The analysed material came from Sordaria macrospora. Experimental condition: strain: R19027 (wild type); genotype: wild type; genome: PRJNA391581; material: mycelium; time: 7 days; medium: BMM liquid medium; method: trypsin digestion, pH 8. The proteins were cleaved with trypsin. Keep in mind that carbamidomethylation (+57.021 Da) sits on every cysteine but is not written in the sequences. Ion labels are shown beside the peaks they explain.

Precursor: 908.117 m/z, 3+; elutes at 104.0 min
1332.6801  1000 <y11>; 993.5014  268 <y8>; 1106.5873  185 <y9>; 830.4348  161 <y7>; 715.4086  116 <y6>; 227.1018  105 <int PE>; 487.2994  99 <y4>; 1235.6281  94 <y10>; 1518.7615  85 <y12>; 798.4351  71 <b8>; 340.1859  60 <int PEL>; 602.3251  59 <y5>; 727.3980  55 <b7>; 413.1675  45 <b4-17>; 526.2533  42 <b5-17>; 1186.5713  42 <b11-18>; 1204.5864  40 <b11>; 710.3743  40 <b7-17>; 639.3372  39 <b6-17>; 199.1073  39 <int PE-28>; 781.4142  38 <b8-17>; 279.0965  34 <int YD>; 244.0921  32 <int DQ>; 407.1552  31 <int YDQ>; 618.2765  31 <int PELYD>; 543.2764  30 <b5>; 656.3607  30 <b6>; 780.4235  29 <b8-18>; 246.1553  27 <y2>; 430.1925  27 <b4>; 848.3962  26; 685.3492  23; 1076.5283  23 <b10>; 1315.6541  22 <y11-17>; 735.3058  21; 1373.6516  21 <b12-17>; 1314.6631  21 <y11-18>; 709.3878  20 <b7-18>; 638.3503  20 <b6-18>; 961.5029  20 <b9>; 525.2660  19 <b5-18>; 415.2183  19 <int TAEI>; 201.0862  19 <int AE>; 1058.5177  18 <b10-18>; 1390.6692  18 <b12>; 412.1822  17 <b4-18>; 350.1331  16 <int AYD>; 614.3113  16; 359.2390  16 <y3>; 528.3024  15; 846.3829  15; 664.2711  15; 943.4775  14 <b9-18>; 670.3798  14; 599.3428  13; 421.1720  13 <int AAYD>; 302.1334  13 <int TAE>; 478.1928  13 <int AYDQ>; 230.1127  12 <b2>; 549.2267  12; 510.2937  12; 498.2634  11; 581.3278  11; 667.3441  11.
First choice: QTAEILAAYDQWPELYDLDQLAR
How sure: 0.99
Mods: none | Monoisotopic mass: 2721.3286 Da | Intensity explained: 94% | Bonds covered: 19 of 22 | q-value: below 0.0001 | From protein: AB hydrolase-1 domain-containing protein (SMACR_00373, A0A8S8ZJ94)